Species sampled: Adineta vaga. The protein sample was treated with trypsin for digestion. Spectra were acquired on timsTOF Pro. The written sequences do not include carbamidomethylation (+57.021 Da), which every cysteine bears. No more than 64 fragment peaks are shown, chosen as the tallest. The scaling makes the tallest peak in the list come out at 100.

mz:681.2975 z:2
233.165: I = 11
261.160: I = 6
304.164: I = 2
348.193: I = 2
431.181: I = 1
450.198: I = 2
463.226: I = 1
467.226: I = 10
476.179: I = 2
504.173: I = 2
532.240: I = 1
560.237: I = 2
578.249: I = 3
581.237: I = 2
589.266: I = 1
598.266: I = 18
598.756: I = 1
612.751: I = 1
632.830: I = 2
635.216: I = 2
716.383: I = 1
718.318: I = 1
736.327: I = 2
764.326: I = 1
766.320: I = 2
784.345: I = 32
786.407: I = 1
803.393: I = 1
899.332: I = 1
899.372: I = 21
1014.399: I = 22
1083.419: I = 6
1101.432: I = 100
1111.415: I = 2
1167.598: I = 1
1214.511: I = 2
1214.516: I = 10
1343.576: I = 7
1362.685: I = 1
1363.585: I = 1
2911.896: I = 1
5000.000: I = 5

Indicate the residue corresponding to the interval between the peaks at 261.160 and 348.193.
The match is serine (S): gap 87.033, residue mass 87.032.

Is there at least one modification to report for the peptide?
No, none.

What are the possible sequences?
FLSDDWMYER
Estimated confidence: 0.99
Alternatives: none

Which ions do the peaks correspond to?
[(233.17, "a2"), (261.16, "b2"), (304.16, "y2"), (348.19, "b3"), (431.18, "int LSDD"), (467.23, "y3"), (504.17, "int SDDW"), (560.24, "b5-H2O"), (578.25, "b5"), (581.24, "y4-NH3"), (598.27, "y4"), (598.76, "y9-H2O 2+"), (736.33, "a6"), (764.33, "b6"), (784.35, "y5"), (899.37, "y6"), (1014.40, "y7"), (1083.42, "y8-H2O"), (1101.43, "y8"), (1214.52, "y9")]